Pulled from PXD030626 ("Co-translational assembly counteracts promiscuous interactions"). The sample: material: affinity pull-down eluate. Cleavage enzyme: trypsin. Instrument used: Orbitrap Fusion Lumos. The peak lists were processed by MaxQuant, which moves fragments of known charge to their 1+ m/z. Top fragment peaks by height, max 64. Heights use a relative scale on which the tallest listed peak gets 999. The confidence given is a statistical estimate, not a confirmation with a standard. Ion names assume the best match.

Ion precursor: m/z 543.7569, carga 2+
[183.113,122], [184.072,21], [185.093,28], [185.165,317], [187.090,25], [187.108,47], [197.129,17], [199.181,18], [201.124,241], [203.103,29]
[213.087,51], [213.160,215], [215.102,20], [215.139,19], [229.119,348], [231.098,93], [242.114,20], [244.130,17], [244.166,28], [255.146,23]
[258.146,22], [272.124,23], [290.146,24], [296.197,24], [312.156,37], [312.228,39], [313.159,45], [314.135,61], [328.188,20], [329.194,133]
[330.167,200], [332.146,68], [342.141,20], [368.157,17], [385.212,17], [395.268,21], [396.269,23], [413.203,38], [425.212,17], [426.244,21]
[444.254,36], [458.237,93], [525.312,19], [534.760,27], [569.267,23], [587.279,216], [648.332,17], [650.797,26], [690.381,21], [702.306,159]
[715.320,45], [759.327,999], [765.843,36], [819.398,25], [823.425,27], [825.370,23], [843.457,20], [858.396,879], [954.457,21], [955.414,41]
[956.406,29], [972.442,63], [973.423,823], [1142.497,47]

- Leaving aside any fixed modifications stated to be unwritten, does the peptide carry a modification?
  No, none.

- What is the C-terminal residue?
  That is arginine (R).

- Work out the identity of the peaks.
  y3 +GPR = 329.194, y4 +E = 458.237, y5 +E = 587.279, y6 +D = 702.306, y7 +G = 759.327, y8 +V = 858.396, y9 +D = 973.423, b2 +ID = 229.119, b3 +V = 328.188, b4 +G = 385.212, y2-NH3 = 255.146, y5-H2O = 569.267, y9-H2O = 955.414, y9-NH3 = 956.406, a2 = 201.124, int(DV-CO) = 187.108, int(DV) = 215.102, int(DVG) = 272.124

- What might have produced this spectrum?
  #1 IDVGDEEGPR 0.99

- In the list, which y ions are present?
  y3, y4, y5, y6, y7, y8 and y9.

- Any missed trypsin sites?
  Zero missed sites.

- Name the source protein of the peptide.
  tRNA-aminoacylation cofactor ARC1 (ARC1, P46672), residues 233 to 242.